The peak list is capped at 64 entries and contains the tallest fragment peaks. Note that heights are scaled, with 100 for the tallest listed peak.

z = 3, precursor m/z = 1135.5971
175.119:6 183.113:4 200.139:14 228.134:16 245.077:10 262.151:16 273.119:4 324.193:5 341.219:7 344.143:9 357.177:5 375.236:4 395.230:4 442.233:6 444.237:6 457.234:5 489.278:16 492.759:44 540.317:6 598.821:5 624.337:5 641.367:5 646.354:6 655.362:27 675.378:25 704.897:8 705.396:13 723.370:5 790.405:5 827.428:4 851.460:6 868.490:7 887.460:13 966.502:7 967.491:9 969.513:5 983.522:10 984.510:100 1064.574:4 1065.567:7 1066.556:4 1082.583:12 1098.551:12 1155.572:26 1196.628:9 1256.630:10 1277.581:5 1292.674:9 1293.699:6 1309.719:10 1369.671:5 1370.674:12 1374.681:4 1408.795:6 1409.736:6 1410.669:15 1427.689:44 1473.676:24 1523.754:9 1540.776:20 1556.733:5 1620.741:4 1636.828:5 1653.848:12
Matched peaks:
ion	m/z
y1 +R	175.119
y2 +S	262.151
y3 +I	375.236
y4 +N	489.278
y6 +SV	675.378
y7 +D	790.405
y8 +P	887.460
y8++	444.237
y9 +P	984.510
y9++	492.759
y10 +N	1098.551
y11 +G	1155.572
y12 +T	1256.630
y13 +N	1370.674
y14 +G	1427.689
y15 +I	1540.776
y16 +I	1653.848
y16++	827.428
b2 +QV	228.134
b3 +I	341.219
b5 +AQ	540.317
b6 +T	641.367
b8 +NL	868.490
b9 +D	983.522
b10 +V	1082.583
b11 +N	1196.628
b12 +L	1309.719
b13 +V	1408.795
y9-NH3	967.491
y14-NH3	1410.669
y15-NH3	1523.754
y16-NH3	1636.828
b3-NH3	324.193
b4-NH3	395.230
b6-NH3	624.337
b8-NH3	851.460
b9-NH3	966.502
b10-H2O	1064.574
b10-NH3	1065.567
b12-NH3	1292.674
a2	200.139
int(DE)	245.077
int(GNT)	273.119
int(VDE)	344.143
int(NLDV)	442.233
Ranking:
1. QVIAQTNLDVNLVDEVIIGNTGNPPDSVNISR (prob. 99%)
Monoisotopic mass: 3403.7583 Da
Matched intensity: 80%
Bond coverage: 25 of 31
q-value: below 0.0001
Source protein: Acetyl-CoA acyltransferase (Bd1835, Q6MM13)
Measured neutral mass: 3403.769 Da
Order taken from the database: Q1-V2, A4-Q5, N7-L8, D14-V16, S27-V28

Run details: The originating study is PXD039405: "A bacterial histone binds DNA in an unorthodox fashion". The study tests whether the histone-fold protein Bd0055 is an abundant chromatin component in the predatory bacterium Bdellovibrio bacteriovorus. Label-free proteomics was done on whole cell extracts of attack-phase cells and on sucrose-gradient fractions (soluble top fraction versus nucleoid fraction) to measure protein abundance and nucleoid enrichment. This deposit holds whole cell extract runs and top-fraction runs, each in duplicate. Digestion of the proteins employed trypsin. The peptide ions were fragmented by HCD.